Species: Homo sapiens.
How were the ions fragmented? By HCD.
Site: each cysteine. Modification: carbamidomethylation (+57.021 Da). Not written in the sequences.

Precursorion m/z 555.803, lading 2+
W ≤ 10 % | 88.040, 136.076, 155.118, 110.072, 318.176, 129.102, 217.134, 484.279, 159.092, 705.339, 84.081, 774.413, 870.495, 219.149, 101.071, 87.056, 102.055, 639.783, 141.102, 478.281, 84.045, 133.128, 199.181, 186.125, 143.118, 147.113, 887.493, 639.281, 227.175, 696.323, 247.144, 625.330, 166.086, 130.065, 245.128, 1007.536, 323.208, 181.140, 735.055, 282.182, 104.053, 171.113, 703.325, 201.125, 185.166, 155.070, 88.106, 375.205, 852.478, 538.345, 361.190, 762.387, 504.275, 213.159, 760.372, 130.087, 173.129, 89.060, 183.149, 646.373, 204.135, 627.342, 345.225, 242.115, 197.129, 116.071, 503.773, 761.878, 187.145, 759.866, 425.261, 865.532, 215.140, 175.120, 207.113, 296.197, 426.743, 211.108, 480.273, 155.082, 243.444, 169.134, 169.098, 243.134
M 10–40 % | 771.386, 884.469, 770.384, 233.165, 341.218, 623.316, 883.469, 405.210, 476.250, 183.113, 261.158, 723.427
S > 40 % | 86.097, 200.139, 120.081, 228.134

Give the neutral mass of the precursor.
Evaluating 2 × (m/z − 1.00728) gives 1109.591 Da.

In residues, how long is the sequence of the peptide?
The peptide has 11 residues.

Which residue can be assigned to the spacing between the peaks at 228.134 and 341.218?
The gap is 113.084, which matches leucine or isoleucine (L/I), residue mass 113.084.

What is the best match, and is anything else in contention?
1. NLLFFASGGGK (99%)

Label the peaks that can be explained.
86.097: L/I immonium, 200.139: a2, 120.081: F immonium, 228.134: b2, 770.384: y8, 341.218: b3, 623.316: y7, 883.469: y9, 405.210: y5, 476.250: y6, 261.158: y3, 318.176: y4, 129.102: y1-H2O, 84.081: K-NH3 immonium, 87.056: a1, 199.181: internal LL-CO, 186.125: y2-H2O, 147.113: y1, 227.175: internal LL, 323.208: b3-H2O, 130.087: y1-NH3, 204.135: y2, 211.108: b2-NH3